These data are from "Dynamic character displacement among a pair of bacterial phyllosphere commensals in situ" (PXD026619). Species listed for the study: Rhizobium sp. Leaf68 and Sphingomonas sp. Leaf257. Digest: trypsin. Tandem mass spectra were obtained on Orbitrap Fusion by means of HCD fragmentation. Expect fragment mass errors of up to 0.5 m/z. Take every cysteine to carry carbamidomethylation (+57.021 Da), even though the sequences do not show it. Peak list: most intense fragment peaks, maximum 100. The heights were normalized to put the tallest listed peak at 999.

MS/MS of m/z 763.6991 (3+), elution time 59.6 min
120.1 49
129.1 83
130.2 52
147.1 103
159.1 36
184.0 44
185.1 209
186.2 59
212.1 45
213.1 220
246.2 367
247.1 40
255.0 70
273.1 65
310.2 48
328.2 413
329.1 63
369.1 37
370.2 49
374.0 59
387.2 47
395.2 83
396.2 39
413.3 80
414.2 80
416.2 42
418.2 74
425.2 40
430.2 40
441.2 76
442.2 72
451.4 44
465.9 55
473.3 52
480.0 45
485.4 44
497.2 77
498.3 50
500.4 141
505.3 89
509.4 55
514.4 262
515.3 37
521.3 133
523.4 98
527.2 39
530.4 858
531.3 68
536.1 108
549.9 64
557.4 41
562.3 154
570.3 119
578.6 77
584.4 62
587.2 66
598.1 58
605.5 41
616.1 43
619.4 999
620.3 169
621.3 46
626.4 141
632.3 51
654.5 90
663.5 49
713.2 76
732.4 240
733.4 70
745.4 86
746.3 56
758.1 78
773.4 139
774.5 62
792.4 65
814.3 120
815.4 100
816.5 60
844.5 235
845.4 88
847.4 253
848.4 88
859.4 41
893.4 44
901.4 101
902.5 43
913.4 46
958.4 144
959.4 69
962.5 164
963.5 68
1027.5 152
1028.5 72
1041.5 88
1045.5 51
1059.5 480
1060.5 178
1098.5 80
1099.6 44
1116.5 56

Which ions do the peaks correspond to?
619.4 -> y7+, 530.4 -> y11++, 1059.5 -> y11+, 246.2 -> y2+, 847.4 -> y9+, 732.4 -> y8+, 844.5 -> b7+, 213.1 -> b2+, 185.1 -> a2+, 1060.5 -> y11+ isotope, 620.3 -> y7+ isotope, 962.5 -> y10+, 562.3 -> y6+, 1027.5 -> b10-H2O+, 958.4 -> b9+, 626.4 -> b5+, 773.4 -> b6+, 521.3 -> y11-H2O++, 147.1 -> y1+, 901.4 -> b8+, 523.4 -> b10++, 505.3 -> y5+, 848.4 -> y9+ isotope, 845.4 -> b7+ isotope, 1041.5 -> y11-H2O+, 129.1 -> y1-H2O+, 1098.5 -> b11-H2O+, 497.2 -> b4+, 418.2 -> y4+, 1028.5 -> b10-H2O+ isotope, 733.4 -> y8+ isotope, 959.4 -> b9+ isotope, 963.5 -> y10+ isotope, 774.5 -> b6+ isotope, 1116.5 -> b11+, 1045.5 -> b10+, 120.1 -> F immonium, 1099.6 -> b11-H2O+ isotope, 902.5 -> b8+ isotope

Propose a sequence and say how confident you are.
1. VIFHEFAGGSANPDDIGGSGDVK (prob. 0.99)